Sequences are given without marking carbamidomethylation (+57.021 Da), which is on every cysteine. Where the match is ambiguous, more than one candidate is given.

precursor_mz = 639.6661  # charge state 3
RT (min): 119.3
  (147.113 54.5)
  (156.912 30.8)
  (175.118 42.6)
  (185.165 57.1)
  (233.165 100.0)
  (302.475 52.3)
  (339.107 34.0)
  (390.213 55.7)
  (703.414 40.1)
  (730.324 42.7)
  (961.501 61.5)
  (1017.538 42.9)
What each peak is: 147.113 is y1, 390.213 is y3, 703.414 is y6, 730.324 is b7, 961.501 is y8
Peptide: DSPTTEVLLEESILGWK (fairly confident)
Modifications: none; Elemental formula: C86H137N19O30; Calculated mass: 1915.9779 Da; Explained intensity: 41%; Bond coverage: 5 of 16; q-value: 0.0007; Protein match: Carbamoyl phosphate synthase large chain (carB, A0AAJ5VEA5)

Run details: Sample source (organism): Microbacterium sp. Experimental condition: strain: HG3. Proteins were cut into peptides with trypsin. What were the spectra measured on? Q Exactive HF.